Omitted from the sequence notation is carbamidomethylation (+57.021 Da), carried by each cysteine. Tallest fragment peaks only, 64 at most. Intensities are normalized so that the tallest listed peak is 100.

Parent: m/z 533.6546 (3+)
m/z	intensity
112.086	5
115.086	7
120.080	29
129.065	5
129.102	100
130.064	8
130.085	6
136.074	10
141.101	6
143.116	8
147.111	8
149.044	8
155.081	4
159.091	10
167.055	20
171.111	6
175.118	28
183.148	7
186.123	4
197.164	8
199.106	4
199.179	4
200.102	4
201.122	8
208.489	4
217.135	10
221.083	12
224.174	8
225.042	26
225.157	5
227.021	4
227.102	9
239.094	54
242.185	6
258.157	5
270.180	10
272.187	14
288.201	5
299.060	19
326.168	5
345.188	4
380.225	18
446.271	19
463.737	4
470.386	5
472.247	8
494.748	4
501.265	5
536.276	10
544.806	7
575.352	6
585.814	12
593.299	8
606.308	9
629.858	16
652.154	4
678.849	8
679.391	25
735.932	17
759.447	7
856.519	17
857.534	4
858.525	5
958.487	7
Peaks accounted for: y1 (175.118) | y4^2 (272.187) | y6 (759.447) | y6^2 (380.225) | y9^2 (544.806) | y11^2 (629.858) | y12^2 (679.391) | y13^2 (735.932) | b2 (242.185) | y8-NH3 (958.487) | b2-H2O (224.174) | b2-NH3 (225.157) | internal LVG (270.180) | immonium R-NH3 (112.086)
What it could be:
* KLVGILTDTDIVRR (confident, 99%)
Monoisotopic mass: 1597.9515 Da
Matched intensity: 23%
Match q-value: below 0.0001
Protein: CBS domain-containing protein (NITMOv2_1735, A0A0K2GB32)
Protein positions: 44-57

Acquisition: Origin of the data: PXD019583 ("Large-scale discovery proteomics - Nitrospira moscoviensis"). Organism(s): Nitrospira moscoviensis. Sample conditions: run type: fraction series; strain: M-1; genome: NZ_CP011801.1; material: cells; medium: NOB mineral salts medium with nitrite; setting: membrane bioreactor, steady state; extract: soluble protein fraction, high pH reversed-phase fractionated; fraction: high pH fraction 6. The sample was digested using trypsin. Data acquired on Q Exactive.